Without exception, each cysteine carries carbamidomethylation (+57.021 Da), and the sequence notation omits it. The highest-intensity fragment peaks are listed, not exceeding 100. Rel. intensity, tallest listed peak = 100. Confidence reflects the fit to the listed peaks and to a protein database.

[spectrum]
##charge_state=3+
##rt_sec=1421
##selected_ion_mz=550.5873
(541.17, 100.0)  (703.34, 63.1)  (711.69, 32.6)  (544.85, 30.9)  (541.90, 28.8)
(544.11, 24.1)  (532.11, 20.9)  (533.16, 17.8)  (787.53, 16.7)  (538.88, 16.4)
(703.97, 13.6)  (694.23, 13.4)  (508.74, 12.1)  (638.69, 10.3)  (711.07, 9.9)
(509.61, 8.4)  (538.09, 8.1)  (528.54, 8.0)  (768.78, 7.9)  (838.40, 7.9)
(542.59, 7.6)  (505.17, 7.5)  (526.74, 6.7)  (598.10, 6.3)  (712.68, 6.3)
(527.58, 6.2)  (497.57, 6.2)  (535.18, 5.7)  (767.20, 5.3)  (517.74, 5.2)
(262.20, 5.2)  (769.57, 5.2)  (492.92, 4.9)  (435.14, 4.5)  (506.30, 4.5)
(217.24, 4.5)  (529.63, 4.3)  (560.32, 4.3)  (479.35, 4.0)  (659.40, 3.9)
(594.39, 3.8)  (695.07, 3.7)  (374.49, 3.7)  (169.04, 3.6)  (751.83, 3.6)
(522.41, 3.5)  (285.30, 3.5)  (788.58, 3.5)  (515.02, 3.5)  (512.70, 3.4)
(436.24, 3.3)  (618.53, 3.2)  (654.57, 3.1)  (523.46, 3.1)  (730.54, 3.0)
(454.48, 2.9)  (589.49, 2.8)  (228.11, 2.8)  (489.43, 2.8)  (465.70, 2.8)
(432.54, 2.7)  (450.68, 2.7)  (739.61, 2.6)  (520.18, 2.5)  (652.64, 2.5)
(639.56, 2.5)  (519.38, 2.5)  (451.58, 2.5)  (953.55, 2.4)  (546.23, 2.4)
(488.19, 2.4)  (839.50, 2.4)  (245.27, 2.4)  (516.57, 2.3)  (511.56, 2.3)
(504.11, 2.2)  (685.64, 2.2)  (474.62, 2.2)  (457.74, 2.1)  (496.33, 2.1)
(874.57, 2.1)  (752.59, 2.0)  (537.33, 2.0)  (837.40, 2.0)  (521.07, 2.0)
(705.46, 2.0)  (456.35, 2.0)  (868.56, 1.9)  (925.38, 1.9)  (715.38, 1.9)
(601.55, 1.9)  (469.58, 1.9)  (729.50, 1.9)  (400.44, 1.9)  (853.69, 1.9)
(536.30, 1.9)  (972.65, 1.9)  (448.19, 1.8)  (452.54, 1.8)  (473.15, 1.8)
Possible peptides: {"LMEVHGDYSEDVGAK": 0.99}
Mods: none | Molecular formula: C70H108N18O26S | Precursor error: -0.1 ppm | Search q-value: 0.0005 | Measured neutral mass: 1648.740 Da
Assigned peaks:
y13(2+)	703.34
y13-H2O(2+)	694.23
b11(2+) or y12(2+)	638.69
parent-H2O(3+)	544.85

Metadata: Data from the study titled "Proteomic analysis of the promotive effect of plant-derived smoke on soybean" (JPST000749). Experimental condition: organism: Glycine max (soybean). Proteolysis: trypsin. Instrument used: LTQ Orbitrap. Fragment m/z values are accurate only to about 0.5.